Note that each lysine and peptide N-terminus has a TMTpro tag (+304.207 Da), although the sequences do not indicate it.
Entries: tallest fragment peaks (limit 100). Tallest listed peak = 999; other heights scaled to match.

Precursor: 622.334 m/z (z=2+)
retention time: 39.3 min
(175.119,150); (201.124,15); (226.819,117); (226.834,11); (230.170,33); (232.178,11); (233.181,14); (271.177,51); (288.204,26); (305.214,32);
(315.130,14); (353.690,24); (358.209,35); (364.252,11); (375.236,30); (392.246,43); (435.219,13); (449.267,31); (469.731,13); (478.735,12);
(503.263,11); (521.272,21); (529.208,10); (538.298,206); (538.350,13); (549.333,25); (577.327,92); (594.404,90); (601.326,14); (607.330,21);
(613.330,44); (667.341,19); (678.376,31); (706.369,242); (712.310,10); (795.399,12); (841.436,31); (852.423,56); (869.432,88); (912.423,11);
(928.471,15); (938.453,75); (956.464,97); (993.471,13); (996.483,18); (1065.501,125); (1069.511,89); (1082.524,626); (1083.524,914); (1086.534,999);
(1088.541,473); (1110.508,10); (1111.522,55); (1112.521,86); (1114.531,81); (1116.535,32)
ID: SGQEYSLR
Conf.: 99%
PTMs: only the fixed ones
Intensity explained: 27%
Backbone bonds with an ion: 7 of 7
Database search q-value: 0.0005
From protein: Thiosulfate sulfurtransferase (sseA, Q6MKQ0)
Protein positions: 192-199
Marked peaks:
b4	706.369
y4	538.298
y1	175.119
b6	956.464
b3	577.327
b5	869.432
b6-H2O	938.453
y7	852.423
y2-NH3	271.177
precursor-H2O 2+	613.330
b1	392.246
y3-NH3	358.209
tag ion	305.214
b2	449.267
a4	678.376
a5	841.436
y3	375.236
y2	288.204
a3	549.333
y4-NH3	521.272
y5	667.341
a6	928.471
internal GQE	315.130
y6	795.399
a1	364.252

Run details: Organism(s): Bdellovibrio bacteriovorus HD100. Conditions of this sample: strain: HD100 and K-12 MG1655; material: cell pellet; genotype: wild type; medium: Ca/HEPES buffer. Enzyme used for proteolysis: trypsin. Instrument: Orbitrap Fusion Lumos.